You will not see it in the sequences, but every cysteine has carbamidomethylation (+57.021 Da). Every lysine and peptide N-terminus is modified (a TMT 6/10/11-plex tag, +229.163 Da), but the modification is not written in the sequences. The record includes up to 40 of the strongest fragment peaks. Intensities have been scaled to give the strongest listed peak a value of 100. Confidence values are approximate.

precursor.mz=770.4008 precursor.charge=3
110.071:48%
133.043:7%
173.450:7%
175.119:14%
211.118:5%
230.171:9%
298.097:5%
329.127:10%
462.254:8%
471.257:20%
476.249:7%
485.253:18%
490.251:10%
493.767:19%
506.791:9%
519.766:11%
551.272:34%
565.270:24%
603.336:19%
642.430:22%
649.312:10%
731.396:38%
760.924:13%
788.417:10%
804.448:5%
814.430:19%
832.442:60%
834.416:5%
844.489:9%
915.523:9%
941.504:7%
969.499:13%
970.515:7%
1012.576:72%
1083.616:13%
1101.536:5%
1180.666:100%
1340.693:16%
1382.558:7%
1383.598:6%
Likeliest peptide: EMIQTHCPAPASDIQILR
Conf.: very high, 99%
Calculated monoisotopic mass: 2308.1871 Da
Precursor error: -2.8 ppm
Intensity explained: 80%
Precursor neutral mass: 2308.181 Da
Residues the ladder does not order: E1-M2, S12-D13, I14-L17
Matched peaks:
ion	m/z
y1	175.119
y5	642.430
y7	844.489
y8	915.523
y9	1012.576
y9++	506.791
y10	1083.616
y11	1180.666
y12	1340.693
b2	490.251
b3	603.336
b4	731.396
b5	832.442
b6	969.499
b6++	485.253
b7++	565.270
b9++	649.312
b5-H2O	814.430
b6-H2O++	476.249
a2	462.254
a5	804.448
a6	941.504
internal HC	298.097
internal CPA	329.127
immonium H	110.071
immonium C(cam)	133.043
tag ion	230.171

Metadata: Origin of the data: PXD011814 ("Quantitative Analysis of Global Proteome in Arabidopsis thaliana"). Organism: Arabidopsis thaliana. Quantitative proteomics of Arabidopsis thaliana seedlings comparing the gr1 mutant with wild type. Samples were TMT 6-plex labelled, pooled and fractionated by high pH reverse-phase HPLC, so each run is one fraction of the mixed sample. Recorded for this sample: material: seedling. For digestion, trypsin was used. Fragmentation was carried out by HCD, with Q Exactive as the instrument.